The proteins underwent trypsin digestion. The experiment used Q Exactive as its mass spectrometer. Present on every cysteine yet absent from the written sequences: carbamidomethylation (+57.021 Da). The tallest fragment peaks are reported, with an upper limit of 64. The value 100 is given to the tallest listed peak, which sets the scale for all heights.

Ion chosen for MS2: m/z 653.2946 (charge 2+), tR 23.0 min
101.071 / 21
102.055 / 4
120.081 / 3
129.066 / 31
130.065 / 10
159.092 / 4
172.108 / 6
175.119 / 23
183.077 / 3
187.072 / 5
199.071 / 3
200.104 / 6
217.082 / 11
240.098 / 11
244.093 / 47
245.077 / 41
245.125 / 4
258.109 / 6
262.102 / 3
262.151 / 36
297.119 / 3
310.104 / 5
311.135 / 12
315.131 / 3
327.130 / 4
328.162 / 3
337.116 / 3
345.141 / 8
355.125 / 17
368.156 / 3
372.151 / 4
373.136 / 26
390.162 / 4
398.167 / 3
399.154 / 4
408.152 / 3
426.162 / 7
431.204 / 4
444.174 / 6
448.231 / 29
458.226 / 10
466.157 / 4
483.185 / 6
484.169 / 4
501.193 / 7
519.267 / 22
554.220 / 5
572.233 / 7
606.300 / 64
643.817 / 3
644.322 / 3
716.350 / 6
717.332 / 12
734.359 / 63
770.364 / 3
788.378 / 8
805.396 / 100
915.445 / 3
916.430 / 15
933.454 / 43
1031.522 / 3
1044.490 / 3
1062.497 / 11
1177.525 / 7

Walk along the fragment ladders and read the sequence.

Precursor m/z 653.2946, charge 2+, neutral mass 1304.575 Da.

y ions read from the C-terminal end; the starting point is water plus a proton (19.018):
y1 175.119: +156.101 = R
y2 262.151: +87.032 = S
y3 448.231: +186.080 = W
y4 519.267: +71.036 = A
y5 606.300: +87.033 = S
y6 734.359: +128.059 = Q
y7 805.396: +71.037 = A
y8 933.454: +128.058 = Q
y9 1062.497: +129.043 = E
y10 1177.525: +115.028 = D
MH+ exceeds the last y ion by 128.06, corresponding to maybe Q, or A + G; order not shown

We read the b series from the N-terminus, starting from a proton (1.007):
b ion 129.066: +128.059 = maybe Q, or A + G; order not shown
b ion 244.093: +115.027 = D
b ion 373.136: +129.043 = E
b ion 501.193: +128.057 = Q
b ion 572.233: +71.040 = A

The steps fix <128.059>DEQAQSAWSR, where a mass stands for residues that they leave open.

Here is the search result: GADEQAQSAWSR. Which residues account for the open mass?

128.059: GA, 128.059 by calculation
Peptide mass: 1304.575 Da (calculated).

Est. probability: 99%
Peak identities: [(175.12, "y1"), (262.15, "y2"), (448.23, "y3"), (519.27, "y4"), (606.30, "y5"), (734.36, "y6"), (805.40, "y7"), (933.45, "y8"), (1062.50, "y9"), (1177.53, "y10"), (129.07, "b2"), (244.09, "b3"), (373.14, "b4"), (501.19, "b5"), (572.23, "b6"), (245.13, "y2-NH3"), (431.20, "y3-NH3"), (716.35, "y6-H2O"), (717.33, "y6-NH3"), (915.45, "y8-H2O"), (916.43, "y8-NH3"), (458.23, "y8-H2O 2+"), (1044.49, "y9-H2O"), (355.13, "b4-H2O"), (483.19, "b5-H2O"), (484.17, "b5-NH3"), (554.22, "b6-H2O"), (101.07, "a2"), (345.14, "a4"), (172.11, "internal QA-CO"), (187.07, "internal AD"), (200.10, "internal QA"), (217.08, "internal DE-CO"), (240.10, "internal EQ-H2O"), (245.08, "internal DE"), (258.11, "internal EQ"), (328.16, "internal QAQ"), (444.17, "internal ADEQ"), (102.06, "Imm-E"), (159.09, "Imm-W")]